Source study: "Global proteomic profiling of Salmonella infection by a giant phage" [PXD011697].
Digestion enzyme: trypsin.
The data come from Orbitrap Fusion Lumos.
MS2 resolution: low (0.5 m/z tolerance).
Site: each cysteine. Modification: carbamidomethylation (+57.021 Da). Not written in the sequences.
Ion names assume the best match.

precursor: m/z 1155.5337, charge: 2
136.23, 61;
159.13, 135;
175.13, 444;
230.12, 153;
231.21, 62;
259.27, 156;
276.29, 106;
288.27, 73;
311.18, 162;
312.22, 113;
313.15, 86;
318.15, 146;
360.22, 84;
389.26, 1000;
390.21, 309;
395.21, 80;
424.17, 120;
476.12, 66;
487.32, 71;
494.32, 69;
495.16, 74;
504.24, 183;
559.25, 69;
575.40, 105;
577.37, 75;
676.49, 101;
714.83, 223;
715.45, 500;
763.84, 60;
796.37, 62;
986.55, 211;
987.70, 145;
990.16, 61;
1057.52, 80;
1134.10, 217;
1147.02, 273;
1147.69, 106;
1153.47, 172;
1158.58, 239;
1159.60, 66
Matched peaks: y(3) = 389.26, y(1) = 175.13, y(3) 13C = 390.21, y(13)²⁺ = 714.83, y(9) = 986.55, b(4)-H2O or y(4) = 504.24, b(10) = 1153.47, b(3)-H2O = 318.15, y(9) 13C = 987.70, immonium W = 159.13, y(2) = 276.29, y(5) = 575.40, y(6) = 676.49, b(10)²⁺ = 577.37, y(4)-NH3 = 487.32, a(4) = 494.32
Likeliest peptide: FTSWMGGDRDGNPNVTADITR (prob. 99%)
Elemental formula: C97H148N30O34S; Error: +1.5 ppm; Intensity explained: 54%; Bonds covered: 8 of 20; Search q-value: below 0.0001